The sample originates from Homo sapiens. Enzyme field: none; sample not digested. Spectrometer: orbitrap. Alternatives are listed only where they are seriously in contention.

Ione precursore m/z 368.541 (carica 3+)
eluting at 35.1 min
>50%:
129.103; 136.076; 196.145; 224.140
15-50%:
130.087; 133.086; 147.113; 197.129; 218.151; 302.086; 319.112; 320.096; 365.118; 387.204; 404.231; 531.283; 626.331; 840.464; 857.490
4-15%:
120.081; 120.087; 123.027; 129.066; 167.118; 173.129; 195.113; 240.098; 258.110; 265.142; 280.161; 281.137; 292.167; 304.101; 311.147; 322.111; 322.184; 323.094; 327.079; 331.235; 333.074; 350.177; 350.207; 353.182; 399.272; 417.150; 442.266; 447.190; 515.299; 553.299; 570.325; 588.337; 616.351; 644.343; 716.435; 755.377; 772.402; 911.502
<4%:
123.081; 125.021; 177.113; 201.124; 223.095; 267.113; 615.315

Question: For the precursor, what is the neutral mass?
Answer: 1102.601 Da. Working: subtract the proton mass 1.00728 from the m/z, then multiply by 3.

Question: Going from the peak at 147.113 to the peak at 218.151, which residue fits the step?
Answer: A gap of 71.038 fits alanine (A), residue mass 71.037.

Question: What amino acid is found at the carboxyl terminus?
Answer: Lysine (K)

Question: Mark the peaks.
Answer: 147.113 (y1); 218.151 (y2); 331.235 (y3); 588.337 (y5); 716.435 (y6); 129.103 (y1-H2O); 130.087 (y1-NH3); 201.124 (y2-NH3); 442.266 (y4-NH3); 570.325 (y5-H2O); 350.207 (y6-NH3++); 755.377 (b6-H2O); 197.129 (a2); 136.076 (Y immonium)

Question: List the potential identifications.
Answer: (-17.03)-QLYKEQLAK, very high, 98%

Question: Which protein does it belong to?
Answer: Myosin-9 (MYH9, P35579), residues 648 to 656.

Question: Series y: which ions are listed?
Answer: y1, y2, y3, y5 and y6.

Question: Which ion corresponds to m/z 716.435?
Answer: m/z 716.435 = y6; the last 6 residues (KEQLAK), charge 1+.